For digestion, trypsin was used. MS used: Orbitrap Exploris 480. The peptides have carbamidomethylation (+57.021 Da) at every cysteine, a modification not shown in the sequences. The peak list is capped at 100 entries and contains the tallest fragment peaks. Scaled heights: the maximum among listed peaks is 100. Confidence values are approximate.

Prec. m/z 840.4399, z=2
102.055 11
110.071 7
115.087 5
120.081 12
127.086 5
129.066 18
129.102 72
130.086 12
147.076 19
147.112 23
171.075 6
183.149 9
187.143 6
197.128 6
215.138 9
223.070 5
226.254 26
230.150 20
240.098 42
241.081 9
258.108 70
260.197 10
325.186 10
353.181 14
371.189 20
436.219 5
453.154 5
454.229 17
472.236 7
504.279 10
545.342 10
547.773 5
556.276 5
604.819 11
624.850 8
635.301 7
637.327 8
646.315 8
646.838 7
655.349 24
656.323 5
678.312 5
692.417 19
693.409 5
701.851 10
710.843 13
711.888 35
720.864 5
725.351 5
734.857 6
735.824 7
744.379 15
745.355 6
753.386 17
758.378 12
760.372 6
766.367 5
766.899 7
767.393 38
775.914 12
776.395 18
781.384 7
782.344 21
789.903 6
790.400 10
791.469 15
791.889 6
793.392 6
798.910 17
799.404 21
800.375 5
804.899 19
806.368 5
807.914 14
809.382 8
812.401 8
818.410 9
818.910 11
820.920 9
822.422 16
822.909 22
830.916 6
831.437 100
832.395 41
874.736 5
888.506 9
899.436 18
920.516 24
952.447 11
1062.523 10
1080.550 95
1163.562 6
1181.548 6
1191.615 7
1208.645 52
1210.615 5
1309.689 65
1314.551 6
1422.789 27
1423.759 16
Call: EQLTKCEVFRELK (high)
Mods: only the fixed ones; Formula: C73H122N20O23S; Precursor mass error: -3.6 ppm; Explained intensity: 61%; Bond coverage: 12 of 12; Species: Bos taurus
Ions assigned: {"147.112": "y1", "260.197": "y2", "545.342": "y4", "692.417": "y5", "791.469": "y6", "920.516": "y7", "1080.550": "y8", "1208.645": "y9", "604.819": "y9(2+)", "1309.689": "y10", "655.349": "y10(2+)", "1422.789": "y11", "711.888": "y11(2+)", "775.914": "y12(2+)", "258.108": "b2", "371.189": "b3", "472.236": "b4", "760.372": "b6", "646.315": "b10(2+)", "710.843": "b11(2+)", "767.393": "b12(2+)", "129.102": "y1-18", "130.086": "y1-17", "1062.523": "y8-18", "1191.615": "y9-17", "646.838": "y10-17(2+)", "240.098": "b2-18", "241.081": "b2-17", "353.181": "b3-18", "454.229": "b4-18", "637.327": "b10-18(2+)", "701.851": "b11-18(2+)", "758.378": "b12-18(2+)", "102.055": "a1", "831.437": "parent-18(2+)", "187.143": "internal LT-28", "197.128": "internal LT-18", "215.138": "internal LT", "230.150": "internal TK", "120.081": "Imm-F"}